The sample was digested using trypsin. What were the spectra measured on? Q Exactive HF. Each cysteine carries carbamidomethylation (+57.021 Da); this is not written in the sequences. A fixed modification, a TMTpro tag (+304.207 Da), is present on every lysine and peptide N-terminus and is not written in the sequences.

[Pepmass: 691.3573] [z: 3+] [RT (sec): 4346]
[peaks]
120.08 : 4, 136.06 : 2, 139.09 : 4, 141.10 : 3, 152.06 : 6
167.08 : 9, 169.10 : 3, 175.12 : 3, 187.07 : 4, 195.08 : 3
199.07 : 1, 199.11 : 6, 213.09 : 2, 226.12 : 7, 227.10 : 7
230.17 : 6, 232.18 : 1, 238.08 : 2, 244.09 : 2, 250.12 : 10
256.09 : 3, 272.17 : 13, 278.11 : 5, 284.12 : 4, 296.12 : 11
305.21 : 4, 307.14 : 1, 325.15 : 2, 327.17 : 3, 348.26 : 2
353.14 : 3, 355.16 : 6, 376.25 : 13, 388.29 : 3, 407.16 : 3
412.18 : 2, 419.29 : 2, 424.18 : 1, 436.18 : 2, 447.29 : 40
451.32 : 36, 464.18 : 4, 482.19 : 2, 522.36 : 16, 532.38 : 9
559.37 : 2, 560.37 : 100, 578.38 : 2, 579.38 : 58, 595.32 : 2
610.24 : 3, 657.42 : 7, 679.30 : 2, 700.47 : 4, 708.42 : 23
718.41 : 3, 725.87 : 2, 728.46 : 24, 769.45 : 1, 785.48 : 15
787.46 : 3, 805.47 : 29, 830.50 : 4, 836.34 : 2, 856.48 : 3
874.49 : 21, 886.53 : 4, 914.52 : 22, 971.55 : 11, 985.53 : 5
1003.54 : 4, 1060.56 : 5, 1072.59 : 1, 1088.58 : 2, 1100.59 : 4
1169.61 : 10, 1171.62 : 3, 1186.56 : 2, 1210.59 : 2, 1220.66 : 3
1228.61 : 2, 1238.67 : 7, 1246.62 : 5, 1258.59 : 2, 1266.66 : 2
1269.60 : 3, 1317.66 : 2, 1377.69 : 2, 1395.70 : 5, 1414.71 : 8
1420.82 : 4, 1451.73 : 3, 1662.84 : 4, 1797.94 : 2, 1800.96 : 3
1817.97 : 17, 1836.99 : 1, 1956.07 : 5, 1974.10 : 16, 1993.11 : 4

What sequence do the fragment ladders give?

The precursor, m/z 691.3573 with charge state 3+, has neutral mass 2071.050 Da.

y-ion ladder, read starting at the C-terminus, from H2O plus a proton (19.018):
y1 451.32: +432.30 = K(+304.21)
y2 522.36: +71.04 = A
y3 579.38: +57.02 = G
y4 708.42: +129.04 = E
y5 805.47: +97.05 = P
From the final y ion to the full peptide (MH+): 1266.59 = a gap of unknown composition

The b-ion series, read from the N-terminus, with a start of 1.007 (one proton):
b1 376.25: +375.24 = A with the terminal +304.21
b2 447.29: +71.04 = A
b3 560.37: +113.08 = L/I
b4 657.42: +97.05 = P
b5 728.46: +71.04 = A
b6 785.48: +57.02 = G
b7 914.52: +129.04 = E
b8 971.55: +57.03 = G
b9 1100.59: +129.04 = E

Between the cleavages of b 1100.59 and y 805.47, by the precursor mass: 167.00 = S(+79.97)

AALPAGEGES[Phospho]PEGAK matches; calculated mass 2071.048 Da. These steps cannot tell L from I.

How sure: firm
Annotated peaks: 451.32 y_1 +K | 522.36 y_2 +A | 579.38 y_3 +G | 708.42 y_4 +E | 805.47 y_5 +P | 376.25 b_1 +A | 447.29 b_2 +A | 560.37 b_3 +L | 657.42 b_4 +P | 728.46 b_5 +A | 785.48 b_6 +G | 914.52 b_7 +E | 971.55 b_8 +G | 1100.59 b_9 +E | 787.46 y_5-H2O | 874.49 y_6-H3PO4 | 1003.54 y_7-H3PO4 | 1060.56 y_8-H3PO4 | 1246.62 y_10-H3PO4 | 1317.66 y_11-H3PO4 | 1414.71 y_12-H3PO4 | 1169.61 b_10-H3PO4 | 1266.66 b_11-H3PO4 | 1395.70 b_12-H3PO4 | 348.26 a_1 | 419.29 a_2 | 532.38 a_3 | 700.47 a_5 | 886.53 a_7 | 1072.59 a_9 | 141.10 internal-PA-CO | 169.10 internal-PA | 187.07 internal-GE | 199.11 internal-PE-CO | 226.12 internal-PAG | 227.10 internal-PE | 244.09 internal-GEG | 284.12 internal-PEG | 355.16 internal-PAGE | 412.18 internal-PAGEG | 305.21 intact tag